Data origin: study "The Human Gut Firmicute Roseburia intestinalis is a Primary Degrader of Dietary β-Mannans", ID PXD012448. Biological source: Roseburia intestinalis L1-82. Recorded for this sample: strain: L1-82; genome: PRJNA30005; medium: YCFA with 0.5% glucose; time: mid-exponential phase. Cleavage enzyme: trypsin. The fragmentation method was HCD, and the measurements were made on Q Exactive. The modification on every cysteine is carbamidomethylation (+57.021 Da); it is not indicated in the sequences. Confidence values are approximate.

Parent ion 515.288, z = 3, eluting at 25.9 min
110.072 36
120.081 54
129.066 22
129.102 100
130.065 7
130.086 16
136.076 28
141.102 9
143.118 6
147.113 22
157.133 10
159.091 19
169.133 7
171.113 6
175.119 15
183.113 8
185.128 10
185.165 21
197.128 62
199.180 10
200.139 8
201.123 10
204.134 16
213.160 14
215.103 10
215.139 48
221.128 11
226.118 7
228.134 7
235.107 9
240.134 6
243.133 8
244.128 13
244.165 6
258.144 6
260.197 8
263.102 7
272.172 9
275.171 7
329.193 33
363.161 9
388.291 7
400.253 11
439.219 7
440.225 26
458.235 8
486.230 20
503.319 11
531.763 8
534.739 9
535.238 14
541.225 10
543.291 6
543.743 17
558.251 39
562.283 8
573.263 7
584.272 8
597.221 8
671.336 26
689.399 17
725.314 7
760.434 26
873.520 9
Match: KEANDILAWDKLK 0.99
Molecular formula: C70H114N18O21; Intensity explained: 32%; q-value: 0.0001; Organism: Roseburia intestinalis; Observed mass: 1542.842 Da; Order not shown by the fragments: K1-E2, A3-D5
Fragment annotation: 129.102: y1-H2O, 558.251: b5, 760.434: y6, 671.336: b6, 147.113: y1, 159.091: Imm-W, 689.399: y5, 130.086: y1-NH3, 503.319: y4, 541.225: b5-NH3, 873.520: y7, 260.197: y2, 388.291: y3, 258.144: b2, 240.134: b2-H2O, 543.291: int WDKL